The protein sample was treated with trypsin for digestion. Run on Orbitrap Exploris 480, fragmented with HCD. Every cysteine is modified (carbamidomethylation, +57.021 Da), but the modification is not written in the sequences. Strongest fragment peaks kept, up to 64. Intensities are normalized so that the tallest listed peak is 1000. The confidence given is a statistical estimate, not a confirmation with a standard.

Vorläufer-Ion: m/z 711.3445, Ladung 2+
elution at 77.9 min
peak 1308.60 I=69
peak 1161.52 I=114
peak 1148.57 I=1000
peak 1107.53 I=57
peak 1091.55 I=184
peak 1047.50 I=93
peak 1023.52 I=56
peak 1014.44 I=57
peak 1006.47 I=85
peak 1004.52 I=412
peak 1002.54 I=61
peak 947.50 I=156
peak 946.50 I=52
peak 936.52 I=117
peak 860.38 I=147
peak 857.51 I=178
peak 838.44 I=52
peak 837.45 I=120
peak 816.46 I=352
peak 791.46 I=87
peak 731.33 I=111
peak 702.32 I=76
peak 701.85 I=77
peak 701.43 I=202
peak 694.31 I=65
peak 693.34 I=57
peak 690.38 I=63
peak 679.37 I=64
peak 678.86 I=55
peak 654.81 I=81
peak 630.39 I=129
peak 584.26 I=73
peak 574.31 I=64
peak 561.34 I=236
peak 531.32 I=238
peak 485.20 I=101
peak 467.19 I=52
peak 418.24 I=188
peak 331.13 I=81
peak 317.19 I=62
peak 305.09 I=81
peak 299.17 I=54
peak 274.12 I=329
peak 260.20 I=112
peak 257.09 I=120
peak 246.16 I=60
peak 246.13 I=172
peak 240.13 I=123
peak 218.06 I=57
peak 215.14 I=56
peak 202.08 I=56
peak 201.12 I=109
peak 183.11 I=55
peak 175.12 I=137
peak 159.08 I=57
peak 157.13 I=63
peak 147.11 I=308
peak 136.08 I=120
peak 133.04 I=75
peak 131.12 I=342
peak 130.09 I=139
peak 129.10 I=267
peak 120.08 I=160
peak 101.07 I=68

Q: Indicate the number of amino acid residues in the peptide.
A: 14 residues.

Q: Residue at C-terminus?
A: Arginine, written R.

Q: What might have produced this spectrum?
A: LCGSGMDAVITAAR, secure

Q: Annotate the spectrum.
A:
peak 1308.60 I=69 y13
peak 1161.52 I=114 none
peak 1148.57 I=1000 y12
peak 1107.53 I=57 none
peak 1091.55 I=184 y11
peak 1047.50 I=93 none
peak 1023.52 I=56 none
peak 1014.44 I=57 none
peak 1006.47 I=85 none
peak 1004.52 I=412 y10
peak 1002.54 I=61 none
peak 947.50 I=156 y9
peak 946.50 I=52 none
peak 936.52 I=117 none
peak 860.38 I=147 none
peak 857.51 I=178 none
peak 838.44 I=52 none
peak 837.45 I=120 none
peak 816.46 I=352 y8
peak 791.46 I=87 none
peak 731.33 I=111 none
peak 702.32 I=76 none
peak 701.85 I=77 none
peak 701.43 I=202 y7
peak 694.31 I=65 none
peak 693.34 I=57 none
peak 690.38 I=63 none
peak 679.37 I=64 none
peak 678.86 I=55 none
peak 654.81 I=81 y13^2
peak 630.39 I=129 y6
peak 584.26 I=73 none
peak 574.31 I=64 none
peak 561.34 I=236 none
peak 531.32 I=238 y5
peak 485.20 I=101 none
peak 467.19 I=52 none
peak 418.24 I=188 y4
peak 331.13 I=81 none
peak 317.19 I=62 y3
peak 305.09 I=81 internal CGS
peak 299.17 I=54 none
peak 274.12 I=329 b2
peak 260.20 I=112 none
peak 257.09 I=120 none
peak 246.16 I=60 y2
peak 246.13 I=172 a2
peak 240.13 I=123 none
peak 218.06 I=57 internal CG
peak 215.14 I=56 internal IT
peak 202.08 I=56 internal GSG
peak 201.12 I=109 none
peak 183.11 I=55 none
peak 175.12 I=137 y1
peak 159.08 I=57 none
peak 157.13 I=63 none
peak 147.11 I=308 none
peak 136.08 I=120 none
peak 133.04 I=75 C(cam) immonium
peak 131.12 I=342 none
peak 130.09 I=139 none
peak 129.10 I=267 none
peak 120.08 I=160 none
peak 101.07 I=68 none

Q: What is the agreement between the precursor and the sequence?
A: m/z (calc) = 711.3474; error = -4.1 ppm.

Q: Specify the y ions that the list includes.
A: y1, y2, y3, y4, y5, y6, y7, y8, y9, y10, y11, y12 and y13.

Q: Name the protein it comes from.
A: Beta-ketoadipyl-CoA thiolase (pcaF, Q1M698, Rhizobium johnstonii), residues 89 to 102; it is shared, with other genes numbering 7.